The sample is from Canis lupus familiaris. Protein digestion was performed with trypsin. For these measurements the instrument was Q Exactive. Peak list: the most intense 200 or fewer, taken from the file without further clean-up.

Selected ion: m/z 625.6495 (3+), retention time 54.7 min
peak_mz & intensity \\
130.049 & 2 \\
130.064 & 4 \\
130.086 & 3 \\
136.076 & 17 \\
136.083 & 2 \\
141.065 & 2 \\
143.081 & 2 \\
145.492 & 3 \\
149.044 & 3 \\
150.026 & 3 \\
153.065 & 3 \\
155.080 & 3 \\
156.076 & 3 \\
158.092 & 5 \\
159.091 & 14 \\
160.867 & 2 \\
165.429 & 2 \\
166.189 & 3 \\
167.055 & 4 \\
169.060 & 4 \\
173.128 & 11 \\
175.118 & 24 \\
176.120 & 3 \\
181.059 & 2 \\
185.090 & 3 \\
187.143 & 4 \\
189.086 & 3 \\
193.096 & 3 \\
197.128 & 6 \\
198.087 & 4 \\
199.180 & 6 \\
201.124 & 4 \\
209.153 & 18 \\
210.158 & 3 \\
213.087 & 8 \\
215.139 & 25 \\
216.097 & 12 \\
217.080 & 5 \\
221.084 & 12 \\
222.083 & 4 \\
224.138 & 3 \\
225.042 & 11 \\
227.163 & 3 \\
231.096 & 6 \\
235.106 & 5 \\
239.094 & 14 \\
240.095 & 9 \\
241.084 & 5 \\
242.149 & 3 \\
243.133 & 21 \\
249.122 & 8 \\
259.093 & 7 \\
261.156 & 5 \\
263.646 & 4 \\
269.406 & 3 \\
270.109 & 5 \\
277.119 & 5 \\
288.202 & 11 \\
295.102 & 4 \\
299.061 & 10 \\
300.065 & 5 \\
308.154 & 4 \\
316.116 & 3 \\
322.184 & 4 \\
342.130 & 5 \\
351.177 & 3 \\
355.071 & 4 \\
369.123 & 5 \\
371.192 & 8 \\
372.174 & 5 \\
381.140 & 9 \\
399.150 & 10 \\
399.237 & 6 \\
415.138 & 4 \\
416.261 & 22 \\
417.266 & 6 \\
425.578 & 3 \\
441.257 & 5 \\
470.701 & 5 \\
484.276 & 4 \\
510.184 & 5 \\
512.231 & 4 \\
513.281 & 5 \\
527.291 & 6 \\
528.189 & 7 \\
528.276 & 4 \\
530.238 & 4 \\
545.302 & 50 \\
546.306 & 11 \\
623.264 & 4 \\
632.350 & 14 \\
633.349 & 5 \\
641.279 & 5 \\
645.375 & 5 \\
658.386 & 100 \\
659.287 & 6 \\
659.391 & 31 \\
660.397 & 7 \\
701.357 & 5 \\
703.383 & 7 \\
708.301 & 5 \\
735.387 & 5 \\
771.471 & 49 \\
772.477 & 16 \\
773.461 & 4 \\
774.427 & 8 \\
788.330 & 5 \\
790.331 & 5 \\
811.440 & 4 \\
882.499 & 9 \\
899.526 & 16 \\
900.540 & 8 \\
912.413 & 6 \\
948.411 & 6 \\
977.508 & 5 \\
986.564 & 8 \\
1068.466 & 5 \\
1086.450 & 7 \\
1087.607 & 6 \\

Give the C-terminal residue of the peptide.
R, that is, arginine.

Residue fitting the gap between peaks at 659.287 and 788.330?
The gap is 129.043, which matches glutamate (E), residue mass 129.043.

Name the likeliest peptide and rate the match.
LEEGTEETSQILEQLR
Estimated confidence: confident

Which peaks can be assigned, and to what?
y1-NH3 (158.092) | y1 (175.118) | y1 13C (176.120) | internal TS (189.086) | internal SQ-H2O (198.087) | internal TE-H2O (213.087) | a2 (215.139) | internal SQ (216.097) | internal TE (231.096) | internal QI (242.149) | b2 (243.133) | internal EE (259.093) | y2 (288.202) | internal LEQ (371.192) | b3 (372.174) | y3-NH3 (399.237) | y3 (416.261) | y3 13C (417.266) | internal QILE (484.276) | b5-H2O (512.231) | y4-H2O (527.291) | y4-NH3 (528.276) | y4 (545.302) | y4 13C (546.306) | b6-H2O (641.279) | y5 (658.386) | b6 (659.287) | y5 13C (659.391) | y5 13C2 (660.397) | y6 (771.471) | y6 13C (772.477) | b7 (788.330) | y7-NH3 (882.499) | y7 (899.526) | y8 (986.564) | b10-H2O (1086.450) | y9 (1087.607)

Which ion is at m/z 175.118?
For m/z 175.118, the assignment is y1: the last residue (R), charge 1+.

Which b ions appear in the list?
b2, b3, b6 and b7.

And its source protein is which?
Golgin A3 (GOLGA3, A0A8C0PBI3), residues 789 to 804.

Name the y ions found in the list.
y1, y2, y3, y4, y5, y6, y7, y8 and y9.